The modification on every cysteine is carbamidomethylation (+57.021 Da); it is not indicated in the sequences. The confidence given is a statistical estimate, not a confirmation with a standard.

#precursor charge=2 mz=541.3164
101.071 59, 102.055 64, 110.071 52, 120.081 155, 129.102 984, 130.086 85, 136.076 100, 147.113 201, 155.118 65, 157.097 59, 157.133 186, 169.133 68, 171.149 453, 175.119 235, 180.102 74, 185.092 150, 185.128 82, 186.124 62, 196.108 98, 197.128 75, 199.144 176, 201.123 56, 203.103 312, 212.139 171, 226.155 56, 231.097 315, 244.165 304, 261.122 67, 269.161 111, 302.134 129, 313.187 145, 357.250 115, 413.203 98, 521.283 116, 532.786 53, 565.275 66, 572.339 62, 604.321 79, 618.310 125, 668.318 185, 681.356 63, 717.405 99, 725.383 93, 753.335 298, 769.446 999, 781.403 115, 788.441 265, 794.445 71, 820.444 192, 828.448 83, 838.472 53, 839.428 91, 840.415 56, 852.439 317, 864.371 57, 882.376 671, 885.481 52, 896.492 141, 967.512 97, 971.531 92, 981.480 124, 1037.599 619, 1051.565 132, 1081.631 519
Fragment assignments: 129.10 = y1-H2O, 130.09 = y1-NH3, 147.11 = y1, 157.10 = a2, 185.09 = b2, 226.16 = y2-H2O, 244.17 = y2, 313.19 = b3, 357.25 = y3, 413.20 = PSLD internal, 725.38 = b7, 769.45 = y7, 838.47 = b8, 1081.63 = precursor
Best match: (+26.02)-TGKPSLDLPK (0.75)

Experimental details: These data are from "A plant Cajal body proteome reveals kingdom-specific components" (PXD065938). The sample material stems from Nicotiana benthamiana. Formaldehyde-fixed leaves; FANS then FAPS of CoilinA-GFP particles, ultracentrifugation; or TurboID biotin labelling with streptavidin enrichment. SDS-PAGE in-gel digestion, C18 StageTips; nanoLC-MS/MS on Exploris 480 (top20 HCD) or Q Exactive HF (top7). The sample: material: leaf nuclear fractions and isolated Cajal bodies; extract: fluorescence-activated sorted nuclei and particles, crosslink reversed; method: label-free, Orbitrap Exploris 480, top20 HCD; pooled peak list. Proteins were proteolysed with trypsin. Where isotope peaks gave a fragment's charge, it was converted to its singly charged m/z.